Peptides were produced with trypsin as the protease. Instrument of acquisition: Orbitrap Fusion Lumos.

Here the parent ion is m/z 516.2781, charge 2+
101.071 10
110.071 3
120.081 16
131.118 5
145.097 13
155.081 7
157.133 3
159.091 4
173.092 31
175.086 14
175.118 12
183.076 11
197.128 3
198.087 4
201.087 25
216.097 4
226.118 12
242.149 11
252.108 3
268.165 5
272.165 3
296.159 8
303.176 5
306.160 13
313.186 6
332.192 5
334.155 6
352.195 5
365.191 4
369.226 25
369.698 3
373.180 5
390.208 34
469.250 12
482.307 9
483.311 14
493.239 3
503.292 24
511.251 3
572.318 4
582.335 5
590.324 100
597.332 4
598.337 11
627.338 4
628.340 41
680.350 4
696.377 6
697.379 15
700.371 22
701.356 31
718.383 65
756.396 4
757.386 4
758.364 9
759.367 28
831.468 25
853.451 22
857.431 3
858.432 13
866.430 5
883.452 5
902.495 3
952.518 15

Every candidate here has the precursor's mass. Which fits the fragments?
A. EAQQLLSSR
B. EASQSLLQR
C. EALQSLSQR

C, peptide EALQSLSQR. Ion types: b and y; matched: 5 for A, 6 for B and 10 for C.

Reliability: 99%
Annotated peaks:
Q immonium	101.07
a2	173.09
y1	175.12
b2-H2O	183.08
int. QS-H2O	198.09
b2	201.09
int. QS	216.10
int. LQ	242.15
b3-H2O	296.16
y2	303.18
int. ALQ	313.19
y3-NH3	373.18
y3	390.21
y4	503.29
b5-H2O	511.25
y5-H2O	572.32
y5	590.32
y6-H2O	700.37
y6-NH3	701.36
y6	718.38
y7	831.47
b8	857.43
y8	902.50